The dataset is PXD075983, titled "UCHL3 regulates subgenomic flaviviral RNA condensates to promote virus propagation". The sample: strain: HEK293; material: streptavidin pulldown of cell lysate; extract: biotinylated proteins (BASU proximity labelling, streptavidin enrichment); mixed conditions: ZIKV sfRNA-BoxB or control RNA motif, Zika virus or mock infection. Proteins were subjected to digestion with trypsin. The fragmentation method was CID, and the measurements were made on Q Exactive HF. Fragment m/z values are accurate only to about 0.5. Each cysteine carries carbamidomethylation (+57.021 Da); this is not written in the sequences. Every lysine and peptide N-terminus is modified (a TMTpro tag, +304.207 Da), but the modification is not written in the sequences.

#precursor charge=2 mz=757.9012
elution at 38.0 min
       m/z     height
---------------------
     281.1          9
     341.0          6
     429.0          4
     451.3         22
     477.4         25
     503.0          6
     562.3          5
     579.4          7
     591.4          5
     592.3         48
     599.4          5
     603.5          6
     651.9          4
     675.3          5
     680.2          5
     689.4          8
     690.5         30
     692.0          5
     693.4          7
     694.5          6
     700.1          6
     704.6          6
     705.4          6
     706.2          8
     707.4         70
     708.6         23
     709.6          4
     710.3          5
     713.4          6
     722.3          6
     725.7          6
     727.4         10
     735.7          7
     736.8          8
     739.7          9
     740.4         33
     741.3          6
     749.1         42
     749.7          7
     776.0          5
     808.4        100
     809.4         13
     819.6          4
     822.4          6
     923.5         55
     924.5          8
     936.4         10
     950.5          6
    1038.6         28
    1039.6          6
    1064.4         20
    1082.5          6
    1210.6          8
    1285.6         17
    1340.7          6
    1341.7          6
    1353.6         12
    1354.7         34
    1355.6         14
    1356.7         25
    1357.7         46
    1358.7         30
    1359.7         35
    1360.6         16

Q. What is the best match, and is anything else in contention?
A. GDDTDQQK
Certainty: 99%

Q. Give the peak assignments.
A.
y1: 451.3
y2: 579.4
y3: 707.4
y4: 822.4
y5: 923.5
y6: 1038.6
b2: 477.4
b3: 592.3
b4: 693.4
b5: 808.4
b6: 936.4
b7: 1064.4
y2-NH3: 562.3
y3-H2O: 689.4
b4-H2O: 675.3
precursor-H2O^2+: 749.1
y3 isotope: 708.6
b5 isotope: 809.4
y5 isotope: 924.5
y6 isotope: 1039.6

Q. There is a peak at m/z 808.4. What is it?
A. The peak at m/z 808.4 is the ion b5, which here means the first 5 residues (GDDTD), charge 1+.

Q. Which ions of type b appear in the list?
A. b2, b3, b4, b5, b6 and b7.